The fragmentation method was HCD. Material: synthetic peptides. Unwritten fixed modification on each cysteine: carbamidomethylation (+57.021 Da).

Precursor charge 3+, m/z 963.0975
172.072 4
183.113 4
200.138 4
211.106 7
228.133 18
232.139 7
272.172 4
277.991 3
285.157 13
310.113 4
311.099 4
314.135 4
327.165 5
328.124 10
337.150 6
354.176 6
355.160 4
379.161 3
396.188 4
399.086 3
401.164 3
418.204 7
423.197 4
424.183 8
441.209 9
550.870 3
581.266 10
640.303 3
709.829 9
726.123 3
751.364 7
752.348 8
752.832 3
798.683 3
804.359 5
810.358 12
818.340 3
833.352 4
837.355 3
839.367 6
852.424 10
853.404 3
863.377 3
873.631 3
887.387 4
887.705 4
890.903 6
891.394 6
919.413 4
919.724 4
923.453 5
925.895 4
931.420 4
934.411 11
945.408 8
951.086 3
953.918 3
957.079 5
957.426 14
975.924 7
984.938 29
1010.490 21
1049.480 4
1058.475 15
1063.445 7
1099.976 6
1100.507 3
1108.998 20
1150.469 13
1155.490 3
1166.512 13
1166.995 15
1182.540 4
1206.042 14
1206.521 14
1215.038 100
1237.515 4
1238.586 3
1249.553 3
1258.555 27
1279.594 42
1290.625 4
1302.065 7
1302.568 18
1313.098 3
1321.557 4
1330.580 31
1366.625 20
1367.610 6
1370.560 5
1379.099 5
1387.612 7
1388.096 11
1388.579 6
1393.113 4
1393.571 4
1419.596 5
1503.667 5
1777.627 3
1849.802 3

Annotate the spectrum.
172.072	int(NG)
200.138	a2
211.106	b2-NH3
228.133	b2
232.139	y2
285.157	b3
314.135	int(PDT)
354.176	b4-H2O
355.160	b4-NH3
401.164	int(SPDT)
418.204	y4
441.209	b5-H2O
581.266	y5
640.303	y13 2+
751.364	y7
752.348	y15 2+
752.832	b15-NH3 2+
852.424	y8
887.387	y27 3+
890.903	y18 2+
919.413	b9
923.453	y9
925.895	y19-NH3 2+
934.411	y19 2+
957.079	parent-H2O 3+
957.426	parent-NH3 3+
975.924	y20-H2O 2+
984.938	y20 2+
1010.490	y10
1049.480	y21-H2O 2+
1058.475	y21 2+
1099.976	y22-H2O 2+
1108.998	y22 2+
1166.512	y23 2+
1182.540	y12
1206.042	y24-H2O 2+
1206.521	y24-NH3 2+
1215.038	y24 2+
1249.553	y25-H2O 2+
1258.555	y25 2+
1279.594	y13
1302.065	y26 2+
1302.568	y26 2+ 13C
1321.557	y27-H2O 2+
1330.580	y27 2+
1366.625	y14
1379.099	y28-NH3 2+
1387.612	y28 2+
1503.667	y15
1849.802	y19-H2O

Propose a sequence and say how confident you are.
- INGSSPDTFTSGGYHSPGDSATGIYGEGR | 0.99